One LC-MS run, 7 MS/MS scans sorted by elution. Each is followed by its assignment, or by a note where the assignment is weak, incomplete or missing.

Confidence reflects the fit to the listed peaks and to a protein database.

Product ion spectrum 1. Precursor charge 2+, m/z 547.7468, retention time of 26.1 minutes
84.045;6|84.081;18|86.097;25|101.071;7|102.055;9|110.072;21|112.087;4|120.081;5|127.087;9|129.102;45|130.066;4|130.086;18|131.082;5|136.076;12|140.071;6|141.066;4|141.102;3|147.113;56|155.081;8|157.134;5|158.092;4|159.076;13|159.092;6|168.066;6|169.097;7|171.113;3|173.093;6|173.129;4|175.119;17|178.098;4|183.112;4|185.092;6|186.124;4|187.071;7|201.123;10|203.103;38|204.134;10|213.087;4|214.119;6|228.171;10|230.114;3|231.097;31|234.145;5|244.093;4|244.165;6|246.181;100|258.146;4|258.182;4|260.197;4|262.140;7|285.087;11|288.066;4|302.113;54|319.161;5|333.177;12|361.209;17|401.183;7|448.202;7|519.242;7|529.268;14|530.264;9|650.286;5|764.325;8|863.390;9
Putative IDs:
* TEVNMADGEK selected as M+1: 99%
Measured neutral mass: 1093.479 Da (M+1 peak)
Peaks accounted for: 84.045 immonium E-H2O; 84.081 immonium K-NH3; 102.055 immonium E; 129.102 y1-H2O; 130.086 y1-NH3; 147.113 y1; 203.103 a2; 213.087 b2-H2O; 231.097 b2; 244.093 int ADG; 258.146 y2-H2O; 333.177 y3; 448.202 y4; 519.242 y5; 650.286 y6; 764.325 y7; 863.390 y8

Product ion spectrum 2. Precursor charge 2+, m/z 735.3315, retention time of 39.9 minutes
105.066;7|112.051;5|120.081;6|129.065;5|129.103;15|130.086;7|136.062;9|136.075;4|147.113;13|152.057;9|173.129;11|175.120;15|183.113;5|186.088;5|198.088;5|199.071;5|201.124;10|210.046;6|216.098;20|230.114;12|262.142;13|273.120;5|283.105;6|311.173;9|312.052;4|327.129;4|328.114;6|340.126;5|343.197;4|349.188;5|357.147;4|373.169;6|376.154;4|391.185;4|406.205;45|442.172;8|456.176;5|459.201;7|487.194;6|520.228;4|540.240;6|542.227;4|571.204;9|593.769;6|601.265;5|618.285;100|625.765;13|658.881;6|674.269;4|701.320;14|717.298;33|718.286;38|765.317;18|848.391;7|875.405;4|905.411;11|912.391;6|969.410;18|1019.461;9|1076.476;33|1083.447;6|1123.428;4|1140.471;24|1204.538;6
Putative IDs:
* ISQGNGFM(+15.99)PDGSSR selected as M+1: 99%
Measured neutral mass: 1468.648 Da (M+1 peak)
Peaks accounted for: 120.081 immonium F; 173.129 a2; 175.120 y1; 183.113 b2-H2O; 186.088 int QG; 198.088 int SQ-H2O; 201.124 b2; 216.098 int SQ; 273.120 int SQG; 311.173 b3-H2O; 349.188 y3; 406.205 y4; 540.240 b6-NH3; 542.227 y10²⁺; 601.265 y6-NH3; 618.285 y6; 625.765 y12-H2O²⁺; 701.320 y7-CH4SO; 765.317 y7; 848.391 y8-CH4SO; 905.411 y9-CH4SO; 912.391 y8; 969.410 y9; 1019.461 y10-CH4SO; 1076.476 y11-CH4SO; 1083.447 y10; 1140.471 y11; 1204.538 y12-CH4SO

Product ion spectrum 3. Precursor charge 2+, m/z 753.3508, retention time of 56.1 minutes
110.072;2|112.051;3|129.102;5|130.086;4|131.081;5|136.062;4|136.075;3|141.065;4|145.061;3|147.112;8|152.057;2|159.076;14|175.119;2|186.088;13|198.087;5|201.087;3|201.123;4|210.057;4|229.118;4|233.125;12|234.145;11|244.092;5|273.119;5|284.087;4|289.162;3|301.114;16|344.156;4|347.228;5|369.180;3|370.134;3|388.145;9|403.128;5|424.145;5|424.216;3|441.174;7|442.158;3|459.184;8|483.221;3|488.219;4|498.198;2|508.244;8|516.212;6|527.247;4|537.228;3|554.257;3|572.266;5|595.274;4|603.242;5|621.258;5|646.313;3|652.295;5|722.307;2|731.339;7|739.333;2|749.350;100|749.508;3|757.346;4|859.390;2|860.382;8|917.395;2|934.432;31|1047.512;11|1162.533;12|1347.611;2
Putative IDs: unidentified
Measured neutral mass: 1504.687 Da

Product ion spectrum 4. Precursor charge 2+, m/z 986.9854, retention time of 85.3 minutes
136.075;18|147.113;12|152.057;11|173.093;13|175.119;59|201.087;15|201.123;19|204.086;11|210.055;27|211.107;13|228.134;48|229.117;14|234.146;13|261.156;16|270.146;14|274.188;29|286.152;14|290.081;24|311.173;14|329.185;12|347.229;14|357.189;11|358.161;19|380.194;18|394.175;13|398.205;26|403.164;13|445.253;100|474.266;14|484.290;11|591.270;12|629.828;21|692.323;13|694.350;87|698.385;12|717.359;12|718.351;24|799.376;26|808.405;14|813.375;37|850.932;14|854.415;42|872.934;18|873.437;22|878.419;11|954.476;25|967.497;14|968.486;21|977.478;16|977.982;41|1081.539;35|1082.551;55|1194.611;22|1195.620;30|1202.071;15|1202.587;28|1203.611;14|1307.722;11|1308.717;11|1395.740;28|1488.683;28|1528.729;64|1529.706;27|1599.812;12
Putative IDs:
* EAATGM(+15.99)SLINLHNEAEVR selected as M+2: 95%
Measured neutral mass: 1971.956 Da (M+2 peak)
Peaks accounted for: 173.093 a2; 175.119 y1; 201.087 b2; 274.188 y2; 474.266 y4; 717.359 y6; 854.415 y7; 967.497 y8; 977.478 p-NH3²⁺; 977.982 p-NH3²⁺ 13C; 1081.539 y9; 1082.551 y9 13C; 1194.611 y10; 1195.620 y10 13C; 1307.722 y11; 1308.717 y11 13C

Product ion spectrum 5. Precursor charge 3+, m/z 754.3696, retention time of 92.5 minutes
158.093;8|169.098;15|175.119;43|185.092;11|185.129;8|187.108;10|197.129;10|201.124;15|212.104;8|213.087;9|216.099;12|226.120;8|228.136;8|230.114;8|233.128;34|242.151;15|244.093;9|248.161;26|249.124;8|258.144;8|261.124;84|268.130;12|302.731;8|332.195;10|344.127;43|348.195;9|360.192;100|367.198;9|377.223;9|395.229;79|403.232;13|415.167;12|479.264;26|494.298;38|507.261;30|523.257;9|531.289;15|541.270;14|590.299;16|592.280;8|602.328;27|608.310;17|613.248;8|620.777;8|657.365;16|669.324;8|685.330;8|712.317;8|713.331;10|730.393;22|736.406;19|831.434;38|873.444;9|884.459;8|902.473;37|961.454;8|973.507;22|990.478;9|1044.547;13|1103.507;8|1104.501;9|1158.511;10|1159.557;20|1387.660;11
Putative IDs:
* VSSPSTVSQPMDAAATQAQLDR selected as M+1: 99%
Measured neutral mass: 2260.087 Da (M+1 peak)
Peaks accounted for: 158.093 y1-NH3; 169.098 b2-H2O; 175.119 y1; 187.108 b2; 344.127 int PMD; 403.232 y3; 415.167 int PMDA; 531.289 y4; 541.270 b6-H2O; 602.328 y5; 685.330 y13-H2O²⁺; 730.393 y6; 831.434 y7; 873.444 b9; 884.459 y8-H2O; 902.473 y8; 973.507 y9; 1044.547 y10; 1387.660 y13

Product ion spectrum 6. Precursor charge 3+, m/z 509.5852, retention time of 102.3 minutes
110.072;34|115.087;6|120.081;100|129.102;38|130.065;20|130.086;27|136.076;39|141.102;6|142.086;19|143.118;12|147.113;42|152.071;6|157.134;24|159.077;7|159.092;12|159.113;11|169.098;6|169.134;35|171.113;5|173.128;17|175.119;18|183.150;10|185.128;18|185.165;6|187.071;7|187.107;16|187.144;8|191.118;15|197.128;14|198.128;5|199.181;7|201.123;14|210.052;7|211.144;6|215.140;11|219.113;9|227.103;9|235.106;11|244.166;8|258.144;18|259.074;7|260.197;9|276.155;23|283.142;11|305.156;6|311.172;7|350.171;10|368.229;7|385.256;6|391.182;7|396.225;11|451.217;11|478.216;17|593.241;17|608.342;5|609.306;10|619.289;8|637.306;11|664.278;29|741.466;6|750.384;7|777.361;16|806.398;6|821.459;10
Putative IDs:
* K(+58.01)YTWILADSDEK: 75%
Measured neutral mass: 1525.734 Da
Peaks accounted for: 129.102 y1-H2O; 130.086 y1-NH3; 136.076 immonium Y; 147.113 y1; 159.092 immonium W; 159.113 a1; 258.144 y2-H2O; 276.155 y2; 350.171 b2; 391.182 y3; 451.217 b3; 478.216 y4; 593.241 y5; 619.289 b4-H2O; 664.278 y6; 750.384 b5; 777.361 y7

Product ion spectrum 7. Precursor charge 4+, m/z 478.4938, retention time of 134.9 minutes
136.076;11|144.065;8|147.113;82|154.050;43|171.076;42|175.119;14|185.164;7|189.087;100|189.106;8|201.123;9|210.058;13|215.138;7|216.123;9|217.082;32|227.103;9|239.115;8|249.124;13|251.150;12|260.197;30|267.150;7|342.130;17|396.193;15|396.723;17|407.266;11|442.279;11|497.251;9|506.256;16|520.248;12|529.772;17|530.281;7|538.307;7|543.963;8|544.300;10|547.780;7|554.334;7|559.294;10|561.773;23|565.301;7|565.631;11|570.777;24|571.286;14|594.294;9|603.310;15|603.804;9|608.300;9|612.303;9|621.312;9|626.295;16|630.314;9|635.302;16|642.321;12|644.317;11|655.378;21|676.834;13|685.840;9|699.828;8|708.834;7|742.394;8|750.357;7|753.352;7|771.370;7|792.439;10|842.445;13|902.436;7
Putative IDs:
* SEEQRLDM(+15.99)LHTFFLK selected as M+1: 99%
Measured neutral mass: 1909.946 Da (M+1 peak)
Peaks accounted for: 147.113 y1; 189.087 a2; 217.082 b2; 260.197 y2; 396.193 int TFF; 396.723 y6²⁺; 407.266 y3; 554.334 y4; 565.301 y13³⁺; 565.631 y13³⁺ 13C; 655.378 y5; 792.439 y6

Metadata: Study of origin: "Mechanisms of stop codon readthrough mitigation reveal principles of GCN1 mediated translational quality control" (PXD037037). The study covers Caenorhabditis elegans and Homo sapiens. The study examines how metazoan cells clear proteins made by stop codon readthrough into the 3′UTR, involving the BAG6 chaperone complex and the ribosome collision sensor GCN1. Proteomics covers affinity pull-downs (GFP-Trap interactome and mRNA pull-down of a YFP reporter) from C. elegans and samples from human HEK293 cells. enzyme=trypsin. Spectra from Q Exactive HF, fragmentation method HCD.